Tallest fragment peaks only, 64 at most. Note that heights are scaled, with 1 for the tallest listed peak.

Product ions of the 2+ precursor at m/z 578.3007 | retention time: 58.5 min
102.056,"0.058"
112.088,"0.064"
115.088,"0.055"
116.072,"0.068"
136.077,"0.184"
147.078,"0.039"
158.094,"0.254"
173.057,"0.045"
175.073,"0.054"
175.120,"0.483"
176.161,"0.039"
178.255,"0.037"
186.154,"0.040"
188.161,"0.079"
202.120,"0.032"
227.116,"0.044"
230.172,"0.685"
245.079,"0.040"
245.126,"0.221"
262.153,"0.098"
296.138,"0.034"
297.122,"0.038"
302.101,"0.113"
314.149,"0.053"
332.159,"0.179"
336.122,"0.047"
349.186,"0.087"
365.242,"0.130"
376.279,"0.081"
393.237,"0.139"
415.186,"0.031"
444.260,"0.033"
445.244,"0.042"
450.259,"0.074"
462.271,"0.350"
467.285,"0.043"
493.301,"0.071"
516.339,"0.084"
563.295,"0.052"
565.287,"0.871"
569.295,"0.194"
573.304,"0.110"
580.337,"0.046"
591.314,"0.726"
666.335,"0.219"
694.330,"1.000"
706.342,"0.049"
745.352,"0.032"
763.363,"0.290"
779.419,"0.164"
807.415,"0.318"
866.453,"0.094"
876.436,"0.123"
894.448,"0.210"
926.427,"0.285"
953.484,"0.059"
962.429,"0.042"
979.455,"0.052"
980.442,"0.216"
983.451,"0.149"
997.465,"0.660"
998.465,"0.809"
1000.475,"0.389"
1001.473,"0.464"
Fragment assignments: 102.056 is imm E; 112.088 is imm R-17; 136.077 is imm Y; 147.078 is int. SS-28; 158.094 is y1-17; 173.057 is int. GD; 175.073 is int. SS; 175.120 is y1; 230.172 is cleaved tag; 245.079 is int. DE; 245.126 is y2-17; 262.153 is y2; 302.101 is int. GDE; 332.159 is y3-17; 349.186 is y3; 365.242 is a1; 393.237 is b1; 415.186 is int. GDEL; 444.260 is y4-18; 445.244 is y4-17; 450.259 is b2; 462.271 is y4; 565.287 is b3; 569.295 is precursor-18^2; 573.304 is y5-18; 591.314 is y5; 666.335 is a4; 694.330 is b4; 706.342 is y6; 745.352 is y7-18; 763.363 is y7; 779.419 is a5; 807.415 is b5; 866.453 is a6; 876.436 is b6-18; 894.448 is b6
ID: (+229.16)-YGDELSSR
Conf.: firm
Alternatives: nothing close
Modified residues: a TMT 6/10/11-plex tag on the N-terminus | Chemical formula: C46[13C]4H79N12[15N]O18 | Protein's organism: Desulfitobacterium hafniense | Precursor neutral mass: 1154.587 Da

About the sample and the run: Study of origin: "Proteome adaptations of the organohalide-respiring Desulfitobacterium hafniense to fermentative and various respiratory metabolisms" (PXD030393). The material is from Desulfitobacterium hafniense DCB-2. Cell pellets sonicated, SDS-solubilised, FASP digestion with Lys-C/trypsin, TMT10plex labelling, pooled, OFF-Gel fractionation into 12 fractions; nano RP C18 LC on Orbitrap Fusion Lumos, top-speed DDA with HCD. Sample conditions: strain: DCB-2; material: cells; extract: OFF-Gel peptide fraction; fraction: 01. Protease for the digest: trypsin. Run on Orbitrap Fusion Lumos, fragmented with HCD.